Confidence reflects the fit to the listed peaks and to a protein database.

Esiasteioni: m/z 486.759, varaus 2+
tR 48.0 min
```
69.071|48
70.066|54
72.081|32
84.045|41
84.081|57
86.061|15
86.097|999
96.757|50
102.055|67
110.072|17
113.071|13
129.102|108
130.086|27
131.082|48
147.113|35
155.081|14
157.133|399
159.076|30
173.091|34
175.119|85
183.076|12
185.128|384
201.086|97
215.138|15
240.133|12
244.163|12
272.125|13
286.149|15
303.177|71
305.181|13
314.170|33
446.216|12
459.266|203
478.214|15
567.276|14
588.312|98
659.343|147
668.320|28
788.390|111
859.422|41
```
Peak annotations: y1 (175.12); y2 (303.18); y4 (459.27); y5 (588.31); y6 (659.34); y7 (788.39); y8 (859.42); b2 (185.13); b3 (314.17); y2-NH3 (286.15); a2 (157.13); internal AE-CO (173.09); internal AE-H2O (183.08); internal AE (201.09); internal AEA (272.13); immonium V (72.08); immonium E-H2O (84.05); immonium L/I (86.10); immonium E (102.06)
Likeliest peptide: IAEAEGVQR (confidence 99%)
Modifications: none
Elemental formula: C40H69N13O15
Calculated monoisotopic mass: 971.5036 Da
Explained intensity: 82%
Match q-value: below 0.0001
Observed mass: 971.503 Da

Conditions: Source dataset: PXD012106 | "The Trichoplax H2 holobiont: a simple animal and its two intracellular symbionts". Sample: Trichoplax sp. H2. Conditions of this sample: material: whole animals. Peptides were produced with trypsin as the protease. Mass spectrometer Q Exactive, fragmentation HCD.